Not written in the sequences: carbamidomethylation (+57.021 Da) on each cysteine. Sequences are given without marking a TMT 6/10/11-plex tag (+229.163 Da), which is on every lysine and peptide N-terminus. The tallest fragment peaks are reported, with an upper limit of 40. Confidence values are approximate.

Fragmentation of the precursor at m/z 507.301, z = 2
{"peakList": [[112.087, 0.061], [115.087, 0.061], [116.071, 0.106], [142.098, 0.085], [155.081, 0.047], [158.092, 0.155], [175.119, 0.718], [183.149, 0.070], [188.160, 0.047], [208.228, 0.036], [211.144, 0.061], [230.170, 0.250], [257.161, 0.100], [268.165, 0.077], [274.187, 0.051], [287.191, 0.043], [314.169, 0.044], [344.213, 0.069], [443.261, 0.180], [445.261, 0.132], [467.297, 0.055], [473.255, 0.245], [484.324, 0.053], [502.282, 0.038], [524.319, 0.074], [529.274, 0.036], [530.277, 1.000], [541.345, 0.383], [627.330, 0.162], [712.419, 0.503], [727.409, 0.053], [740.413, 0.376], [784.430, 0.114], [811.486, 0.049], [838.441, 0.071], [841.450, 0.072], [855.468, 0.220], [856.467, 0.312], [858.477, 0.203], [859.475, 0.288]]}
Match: GGEGPLVR
P(correct): 0.99
PTMs: only the fixed ones
Elemental formula: C41[13C]4H77N12[15N]O13
Monoisotopic mass: 1012.5868 Da
Cleavages seen: 7 of 7
Protein match: Inositol 1,4,5-trisphosphate-gated calcium channel ITPR3 (ITPR3, Q14573)
Protein positions: 530-537
Taxon: Homo sapiens
Observed mass: 1012.587 Da
Annotated peaks: y1 (175.119) | y2 (274.187) | y4 (484.324) | y5 (541.345) | y7 (727.409) | b1 (287.191) | b2 (344.213) | b3 (473.255) | b4 (530.277) | b5 (627.330) | b6 (740.413) | y1-NH3 (158.092) | y2-NH3 (257.161) | y4-NH3 (467.297) | y5-NH3 (524.319) | a3 (445.261) | a4 (502.282) | a6 (712.419) | int GP (155.081) | int PL-CO (183.149) | int PL (211.144) | int GPL (268.165) | imm(R-NH3) (112.087) | intact tag (230.170)

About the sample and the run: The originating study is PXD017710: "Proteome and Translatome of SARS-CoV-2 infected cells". The analysed material came from Homo sapiens. Experimental condition: run type: fraction series; material: cells; fraction: 2. Digest: trypsin. Acquired on Q Exactive HF with HCD.